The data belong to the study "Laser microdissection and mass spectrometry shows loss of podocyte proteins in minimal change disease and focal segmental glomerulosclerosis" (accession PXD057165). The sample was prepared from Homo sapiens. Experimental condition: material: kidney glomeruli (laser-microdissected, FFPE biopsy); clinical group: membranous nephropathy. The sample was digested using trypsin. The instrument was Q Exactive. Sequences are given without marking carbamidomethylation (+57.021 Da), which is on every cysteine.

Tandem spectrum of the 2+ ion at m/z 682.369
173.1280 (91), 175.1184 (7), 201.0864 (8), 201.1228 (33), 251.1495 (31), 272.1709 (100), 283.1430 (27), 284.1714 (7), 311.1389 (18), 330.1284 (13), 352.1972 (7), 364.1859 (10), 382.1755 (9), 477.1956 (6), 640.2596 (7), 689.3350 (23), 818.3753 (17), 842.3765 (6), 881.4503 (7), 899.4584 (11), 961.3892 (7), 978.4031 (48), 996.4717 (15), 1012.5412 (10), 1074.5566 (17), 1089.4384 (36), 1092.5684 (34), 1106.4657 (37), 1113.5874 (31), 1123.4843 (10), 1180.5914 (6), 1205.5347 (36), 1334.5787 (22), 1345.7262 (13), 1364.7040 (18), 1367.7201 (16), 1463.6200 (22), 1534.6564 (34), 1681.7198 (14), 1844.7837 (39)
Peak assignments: 175.1184 (y(1)+); 272.1709 (y(2)+); 899.4584 (y(8)+); 1012.5412 (y(9)+); 1113.5874 (y(10)+); 251.1495 (b(2)+); 352.1972 (b(3)+); 1092.5684 (b(10)+); 881.4503 (y(8)-H2O+); 1074.5566 (b(10)-H2O+)
Candidate peptides: {"LHTLGDNLLDPR": "90%"}
Mods: none
Backbone bonds with an ion: 5 of 11
Source protein: Laminin subunit beta-2 (LAMB2, P55268)
Protein positions: 252-263
Taxon: Homo sapiens
Order taken from the database: L1-H2, G5-D10